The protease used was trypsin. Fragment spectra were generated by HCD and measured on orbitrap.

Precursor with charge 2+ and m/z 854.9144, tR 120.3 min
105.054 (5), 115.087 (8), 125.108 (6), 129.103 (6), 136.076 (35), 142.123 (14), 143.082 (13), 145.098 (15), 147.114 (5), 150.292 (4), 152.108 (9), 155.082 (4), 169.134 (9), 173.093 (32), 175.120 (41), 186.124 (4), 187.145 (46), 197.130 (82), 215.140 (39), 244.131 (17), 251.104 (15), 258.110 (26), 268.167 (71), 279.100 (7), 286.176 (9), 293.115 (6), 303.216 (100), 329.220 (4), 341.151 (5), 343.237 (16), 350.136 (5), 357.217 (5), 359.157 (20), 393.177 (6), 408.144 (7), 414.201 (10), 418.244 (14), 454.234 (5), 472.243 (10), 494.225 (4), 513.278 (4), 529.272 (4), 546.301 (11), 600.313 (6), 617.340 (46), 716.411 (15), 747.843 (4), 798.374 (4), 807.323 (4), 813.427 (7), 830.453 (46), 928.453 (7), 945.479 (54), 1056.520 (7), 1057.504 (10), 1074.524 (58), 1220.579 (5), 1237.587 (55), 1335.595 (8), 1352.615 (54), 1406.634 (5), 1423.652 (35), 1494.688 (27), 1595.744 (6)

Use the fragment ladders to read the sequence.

Precursor: m/z 854.9144; charge: 2+; neutral mass: 1707.814 Da.

y fragments, read from the C-terminus, starting with one water and one proton (19.018):
y1 175.120: +156.102 = R
y2 303.216: +128.096 = K
y3 418.244: +115.028 = D
y4 546.301: +128.057 = Q
y5 617.340: +71.039 = A
y6 716.411: +99.071 = V
y7 830.453: +114.042 = N
y8 945.479: +115.026 = D
y9 1074.524: +129.045 = E
y10 1237.587: +163.063 = Y
y11 1352.615: +115.028 = D
y12 1423.652: +71.037 = A
y13 1494.688: +71.036 = A
y14 1595.744: +101.056 = T
The last y ion falls 113.08 short of MH+, which corresponds to L/I

In the b series, reading runs from the N-terminus and begins at a proton (1.007):
b2 215.140: +214.133 = tentatively L/I + T, order unknown
b3 286.176: +71.036 = A
b4 357.217: +71.041 = A
b5 472.243: +115.026 = D

Peptide match LTAADYEDNVAQDKR; calc. mass 1707.806 Da. Telling L from I takes more than these masses.

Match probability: 99%
Labelled peaks: internal AA-CO at 115.09 | imm. Y at 136.08 | internal AA at 143.08 | internal TA-CO at 145.10 | internal TA-H2O at 155.08 | internal TA at 173.09 | y1 at 175.12 | a2 at 187.15 | b2-H2O at 197.13 | b2 at 215.14 | internal DK at 244.13 | internal DY-CO at 251.10 | internal AAD at 258.11 | b3-H2O at 268.17 | internal DY at 279.10 | b3 at 286.18 | internal YE at 293.12 | y2 at 303.22 | a4 at 329.22 | internal ADY at 350.14 | b4 at 357.22 | internal TAAD at 359.16 | internal DYE at 408.14 | internal VAQD at 414.20 | y3 at 418.24 | b5-H2O at 454.23 | b5 at 472.24 | y4-NH3 at 529.27 | y4 at 546.30 | y5-NH3 at 600.31 | y5 at 617.34 | y6 at 716.41 | y13++ at 747.84 | y14++ at 798.37 | y7-NH3 at 813.43 | y7 at 830.45 | y8-NH3 at 928.45 | y8 at 945.48 | y9-H2O at 1056.52 | y9-NH3 at 1057.50 | y9 at 1074.52 | y10 at 1237.59 | y11-NH3 at 1335.60 | y11 at 1352.62 | y12 at 1423.65 | y13 at 1494.69 | y14 at 1595.74